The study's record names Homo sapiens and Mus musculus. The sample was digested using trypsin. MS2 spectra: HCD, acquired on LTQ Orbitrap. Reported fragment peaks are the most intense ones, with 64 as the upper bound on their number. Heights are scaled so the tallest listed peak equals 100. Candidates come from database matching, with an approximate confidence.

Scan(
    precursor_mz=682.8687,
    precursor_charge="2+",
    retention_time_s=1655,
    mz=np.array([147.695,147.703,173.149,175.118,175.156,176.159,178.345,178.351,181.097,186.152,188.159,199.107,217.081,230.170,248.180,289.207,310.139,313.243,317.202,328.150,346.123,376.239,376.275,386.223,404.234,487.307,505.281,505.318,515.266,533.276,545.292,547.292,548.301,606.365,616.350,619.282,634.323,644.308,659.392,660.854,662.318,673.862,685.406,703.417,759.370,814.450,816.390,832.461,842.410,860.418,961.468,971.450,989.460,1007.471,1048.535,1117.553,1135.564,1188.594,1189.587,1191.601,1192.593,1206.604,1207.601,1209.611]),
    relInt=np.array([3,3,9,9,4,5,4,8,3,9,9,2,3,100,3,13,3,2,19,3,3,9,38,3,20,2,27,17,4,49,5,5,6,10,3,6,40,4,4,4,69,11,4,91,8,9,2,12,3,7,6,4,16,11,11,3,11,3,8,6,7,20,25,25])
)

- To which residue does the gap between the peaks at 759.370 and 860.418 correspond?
  Taking the difference yields 101.048, in agreement with threonine (T), residue mass 101.048.

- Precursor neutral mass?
  1363.723 Da; that is (m/z − 1.00728) times 2.

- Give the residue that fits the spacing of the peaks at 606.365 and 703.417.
  The residue matching the gap of 97.052 is proline (P), residue mass 97.053.

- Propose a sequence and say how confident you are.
  [TMT6plex]-SSEEPTEK[TMT6plex]
Estimated confidence: 99%
Other candidates: -

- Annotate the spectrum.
  181.097 (internal PT-H2O); 199.107 (internal PT); 217.081 (internal SE); 230.170 (whole tag); 289.207 (a1); 310.139 (internal EPT-H2O); 317.202 (b1); 328.150 (internal EPT); 346.123 (internal SEE); 376.239 (a2); 376.275 (y1); 386.223 (b2-H2O); 404.234 (b2); 487.307 (y2-H2O); 505.281 (a3); 505.318 (y2); 515.266 (b3-H2O); 533.276 (b3); 606.365 (y3); 634.323 (a4); 644.308 (b4-H2O); 662.318 (b4); 673.862 (prec-H2O++); 685.406 (y4-H2O); 703.417 (y4); 759.370 (b5); 814.450 (y5-H2O); 832.461 (y5); 842.410 (b6-H2O); 860.418 (b6); 961.468 (a7); 971.450 (b7-H2O); 989.460 (b7); 1048.535 (y7)

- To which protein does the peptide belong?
  Cip1-interacting zinc finger protein (CIZ1, Q9ULV3, Homo sapiens), residues 264 to 271.

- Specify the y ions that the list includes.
  y1, y2, y3, y4, y5 and y7.